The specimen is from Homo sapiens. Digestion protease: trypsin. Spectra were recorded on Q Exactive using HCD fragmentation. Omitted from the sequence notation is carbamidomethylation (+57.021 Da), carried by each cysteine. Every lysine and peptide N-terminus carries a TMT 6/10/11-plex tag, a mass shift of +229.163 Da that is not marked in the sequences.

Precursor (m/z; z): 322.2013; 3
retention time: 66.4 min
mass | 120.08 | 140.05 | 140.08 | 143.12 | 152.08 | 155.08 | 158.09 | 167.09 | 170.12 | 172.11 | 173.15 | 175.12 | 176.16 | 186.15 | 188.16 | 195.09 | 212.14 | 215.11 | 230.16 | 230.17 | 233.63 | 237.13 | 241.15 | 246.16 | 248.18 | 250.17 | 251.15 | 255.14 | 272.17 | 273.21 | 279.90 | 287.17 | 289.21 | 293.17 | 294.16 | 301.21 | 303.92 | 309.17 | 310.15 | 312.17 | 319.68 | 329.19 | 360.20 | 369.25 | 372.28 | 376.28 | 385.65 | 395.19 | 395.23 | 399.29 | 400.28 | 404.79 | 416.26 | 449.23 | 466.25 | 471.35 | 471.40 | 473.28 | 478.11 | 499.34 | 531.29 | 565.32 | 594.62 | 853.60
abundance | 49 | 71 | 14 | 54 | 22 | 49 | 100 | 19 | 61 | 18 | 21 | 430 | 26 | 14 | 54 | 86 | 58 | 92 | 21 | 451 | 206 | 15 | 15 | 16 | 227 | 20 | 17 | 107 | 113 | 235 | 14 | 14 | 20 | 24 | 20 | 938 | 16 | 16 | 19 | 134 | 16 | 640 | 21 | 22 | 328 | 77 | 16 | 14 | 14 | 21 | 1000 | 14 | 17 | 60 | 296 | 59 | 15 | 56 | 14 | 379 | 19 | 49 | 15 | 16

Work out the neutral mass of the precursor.
Taking the proton mass 1.00728 off the m/z and then multiplying by 3 gives 963.582 Da.

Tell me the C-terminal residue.
That is arginine (R).

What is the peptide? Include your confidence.
AVVHGPR (99%)

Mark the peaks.
155.08	GP internal
158.09	y1-NH3+
167.09	HG-CO internal
175.12	y1+
195.09	HG internal
230.17	intact tag
233.63	y4++
237.13	VH internal
255.14	y2-NH3+
272.17	y2+
273.21	a1+
294.16	VHG internal
301.21	b1+
312.17	y3-NH3+
329.19	y3+
372.28	a2+
400.28	b2+
449.23	y4-NH3+
466.25	y4+
471.35	a3+
499.34	b3+
565.32	y5+

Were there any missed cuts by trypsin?
None were missed.